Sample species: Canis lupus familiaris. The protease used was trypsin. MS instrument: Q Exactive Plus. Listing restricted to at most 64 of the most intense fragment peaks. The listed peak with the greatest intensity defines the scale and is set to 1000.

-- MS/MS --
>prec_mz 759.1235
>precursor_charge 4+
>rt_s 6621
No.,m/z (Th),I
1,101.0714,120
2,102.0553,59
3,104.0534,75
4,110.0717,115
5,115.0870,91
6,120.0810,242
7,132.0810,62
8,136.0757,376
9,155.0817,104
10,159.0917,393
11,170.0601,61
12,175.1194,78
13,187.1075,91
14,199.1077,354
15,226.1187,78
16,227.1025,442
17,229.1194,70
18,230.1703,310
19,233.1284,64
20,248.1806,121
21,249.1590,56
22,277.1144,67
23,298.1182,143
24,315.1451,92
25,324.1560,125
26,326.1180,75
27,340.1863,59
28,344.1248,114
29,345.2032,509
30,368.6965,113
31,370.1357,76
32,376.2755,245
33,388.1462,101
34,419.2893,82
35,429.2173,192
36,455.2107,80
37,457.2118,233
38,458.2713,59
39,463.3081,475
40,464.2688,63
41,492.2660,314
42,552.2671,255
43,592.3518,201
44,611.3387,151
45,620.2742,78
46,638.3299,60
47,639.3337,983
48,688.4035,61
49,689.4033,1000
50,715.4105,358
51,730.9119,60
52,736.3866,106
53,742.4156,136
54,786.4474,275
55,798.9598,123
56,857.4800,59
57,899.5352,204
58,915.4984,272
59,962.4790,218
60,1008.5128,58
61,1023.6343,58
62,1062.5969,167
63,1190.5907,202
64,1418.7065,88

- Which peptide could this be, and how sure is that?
  (+229.16)-DFFPPEIDVEWQSNGQPEPESK(+229.16) 0.90

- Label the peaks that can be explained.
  [(101.0714, "imm(Q)"), (102.0553, "imm(E)"), (120.0810, "imm(F)"), (159.0917, "imm(W)"), (199.1077, "int PE-28"), (226.1187, "int QP"), (227.1025, "int PE"), (229.1194, "int ID"), (230.1703, "cleaved tag"), (315.1451, "int WQ"), (324.1560, "int PPE"), (340.1863, "int PEI"), (376.2755, "y1"), (455.2107, "int PEID"), (463.3081, "y2"), (464.2688, "a2"), (492.2660, "b2"), (552.2671, "int PPEID"), (592.3518, "y3"), (611.3387, "a3"), (639.3337, "b3"), (689.4033, "y4"), (736.3866, "b4"), (915.4984, "y6"), (962.4790, "b6"), (1190.5907, "b8"), (1418.7065, "b10")]

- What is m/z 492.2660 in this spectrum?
  You are looking at b2 at m/z 492.2660, which corresponds to the first 2 residues (DF), charge 1+.

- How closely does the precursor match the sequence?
  The deviation from the calculated m/z of 759.1275 is -5.3 ppm.

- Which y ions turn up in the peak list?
  y1, y2, y3, y4 and y6.